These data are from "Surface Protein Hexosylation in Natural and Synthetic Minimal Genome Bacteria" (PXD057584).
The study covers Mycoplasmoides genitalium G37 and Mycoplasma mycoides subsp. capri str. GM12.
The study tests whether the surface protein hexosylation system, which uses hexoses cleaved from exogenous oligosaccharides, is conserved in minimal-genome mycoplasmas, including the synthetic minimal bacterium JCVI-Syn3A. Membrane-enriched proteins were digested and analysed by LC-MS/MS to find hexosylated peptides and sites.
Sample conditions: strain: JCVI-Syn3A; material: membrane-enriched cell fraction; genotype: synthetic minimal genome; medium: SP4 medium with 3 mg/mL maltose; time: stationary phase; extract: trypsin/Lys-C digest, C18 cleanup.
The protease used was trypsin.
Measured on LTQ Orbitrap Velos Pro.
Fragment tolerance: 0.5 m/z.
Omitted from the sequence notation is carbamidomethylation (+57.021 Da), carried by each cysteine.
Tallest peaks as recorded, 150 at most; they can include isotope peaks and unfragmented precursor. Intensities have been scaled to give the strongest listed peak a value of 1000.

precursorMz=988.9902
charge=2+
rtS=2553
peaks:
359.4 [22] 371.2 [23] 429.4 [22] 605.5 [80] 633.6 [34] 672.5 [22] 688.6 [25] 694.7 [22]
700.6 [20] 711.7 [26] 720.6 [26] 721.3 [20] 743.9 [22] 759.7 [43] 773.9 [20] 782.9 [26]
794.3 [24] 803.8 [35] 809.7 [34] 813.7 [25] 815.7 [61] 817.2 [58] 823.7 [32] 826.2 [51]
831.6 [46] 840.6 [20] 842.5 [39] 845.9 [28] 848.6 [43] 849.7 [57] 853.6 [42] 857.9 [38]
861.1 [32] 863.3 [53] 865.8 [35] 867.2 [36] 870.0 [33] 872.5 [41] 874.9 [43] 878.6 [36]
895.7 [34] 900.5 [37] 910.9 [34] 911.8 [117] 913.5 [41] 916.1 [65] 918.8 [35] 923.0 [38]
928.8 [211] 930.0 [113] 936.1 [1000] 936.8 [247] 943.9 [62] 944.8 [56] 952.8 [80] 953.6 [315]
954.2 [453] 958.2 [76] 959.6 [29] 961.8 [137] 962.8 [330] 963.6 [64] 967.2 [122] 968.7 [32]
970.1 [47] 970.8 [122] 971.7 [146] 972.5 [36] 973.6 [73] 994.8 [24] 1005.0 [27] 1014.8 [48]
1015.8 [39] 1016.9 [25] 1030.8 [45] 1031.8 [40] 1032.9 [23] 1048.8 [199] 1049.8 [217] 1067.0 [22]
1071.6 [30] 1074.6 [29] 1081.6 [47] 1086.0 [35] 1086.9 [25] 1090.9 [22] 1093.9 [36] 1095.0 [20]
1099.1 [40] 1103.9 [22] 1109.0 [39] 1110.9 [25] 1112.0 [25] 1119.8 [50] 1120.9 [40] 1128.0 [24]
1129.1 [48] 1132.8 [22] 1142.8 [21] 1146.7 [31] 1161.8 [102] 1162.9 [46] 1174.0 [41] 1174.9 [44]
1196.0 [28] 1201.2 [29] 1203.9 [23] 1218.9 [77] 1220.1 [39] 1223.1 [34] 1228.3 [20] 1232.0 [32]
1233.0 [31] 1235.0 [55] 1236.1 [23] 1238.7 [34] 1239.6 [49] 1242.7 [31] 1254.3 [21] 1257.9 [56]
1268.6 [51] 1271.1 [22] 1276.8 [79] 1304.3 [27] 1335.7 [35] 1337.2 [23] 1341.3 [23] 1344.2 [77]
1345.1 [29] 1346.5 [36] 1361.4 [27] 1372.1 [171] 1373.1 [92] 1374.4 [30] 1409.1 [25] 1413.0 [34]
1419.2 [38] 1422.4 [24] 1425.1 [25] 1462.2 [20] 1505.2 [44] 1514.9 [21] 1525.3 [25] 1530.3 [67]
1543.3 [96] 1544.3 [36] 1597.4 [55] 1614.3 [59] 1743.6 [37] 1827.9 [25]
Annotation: 605.5 [y6+ or b5+] | 720.6 [y7+] | 815.7 [b7+] | 831.6 [y8-H2O+] | 849.7 [y8+] | 910.9 [b8-H2O+] | 911.8 [b8-NH3+] | 928.8 [b8+] | 930.0 [b8+ isotope] | 962.8 [y9+] | 1049.8 [y10+] | 1110.9 [b10-H2O+] | 1413.0 [b13-NH3+] | 1543.3 [b14+] | 1544.3 [b14+ isotope] | 1614.3 [b15+]
Candidate: LVDNYPIISIEDGLAETD - 0.98
Molecular formula: C87H137N19O33
Matched intensity: 17%
Cleavages seen: 7 of 17
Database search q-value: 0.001
Order not fixed by the main ion series: L1-I7, D12-L14, E16-D18